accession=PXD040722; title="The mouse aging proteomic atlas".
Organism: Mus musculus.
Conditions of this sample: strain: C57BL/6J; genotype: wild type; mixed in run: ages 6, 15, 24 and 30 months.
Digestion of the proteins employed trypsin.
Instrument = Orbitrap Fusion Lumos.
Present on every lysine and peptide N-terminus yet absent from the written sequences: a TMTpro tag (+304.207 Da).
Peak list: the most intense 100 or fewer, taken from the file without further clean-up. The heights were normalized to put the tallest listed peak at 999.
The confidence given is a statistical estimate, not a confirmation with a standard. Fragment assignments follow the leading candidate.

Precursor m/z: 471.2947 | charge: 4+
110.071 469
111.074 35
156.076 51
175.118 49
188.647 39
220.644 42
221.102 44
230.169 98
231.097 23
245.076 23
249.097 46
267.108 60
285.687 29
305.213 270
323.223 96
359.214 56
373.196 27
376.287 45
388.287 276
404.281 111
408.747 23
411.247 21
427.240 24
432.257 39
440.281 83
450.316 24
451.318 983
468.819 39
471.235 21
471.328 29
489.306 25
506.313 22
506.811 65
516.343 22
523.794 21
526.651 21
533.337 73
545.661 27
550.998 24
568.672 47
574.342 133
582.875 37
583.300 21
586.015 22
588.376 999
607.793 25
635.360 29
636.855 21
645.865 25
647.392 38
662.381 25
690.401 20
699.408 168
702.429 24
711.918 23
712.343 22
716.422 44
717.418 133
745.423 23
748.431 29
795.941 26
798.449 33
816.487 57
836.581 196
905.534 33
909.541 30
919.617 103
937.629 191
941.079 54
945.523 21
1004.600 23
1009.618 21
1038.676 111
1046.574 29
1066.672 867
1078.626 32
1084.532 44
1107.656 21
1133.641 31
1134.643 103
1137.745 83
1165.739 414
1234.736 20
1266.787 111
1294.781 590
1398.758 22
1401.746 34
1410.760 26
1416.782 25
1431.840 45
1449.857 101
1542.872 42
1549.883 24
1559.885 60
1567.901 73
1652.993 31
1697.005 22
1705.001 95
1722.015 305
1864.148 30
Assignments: 451.318 y1+, 588.376 y2+, 717.418 y3+, 359.214 y3++, 816.487 y4+, 408.747 y4++, 945.523 y5+, 1046.574 y6+, 523.794 y6++, 404.281 b1+, 836.581 b2+, 937.629 b3+, 1066.672 b4+, 1165.739 b5+, 1294.781 b6+, 1431.840 b7+, 716.422 b7++, 699.408 y3-H2O+, 919.617 b3-H2O+, 376.287 a1+, 1038.676 a4+, 1137.745 a5+, 1266.787 a6+, 231.097 TE internal, 249.097 EH-H2O internal, 267.108 EH internal, 110.071 H immonium, 305.213 intact tag, 111.074 H immonium 13C
Matches:
- VKTEVEHK 0.99
Mods: only the fixed ones; Elemental formula: C66[13C]21H147N15[15N]6O23; Precursor error: -0.4 ppm; Backbone bonds with an ion: 7 of 7; Source protein: Titin (Ttn, A2ASS6); Protein's organism: Mus musculus; Residues whose order the peaks leave open: none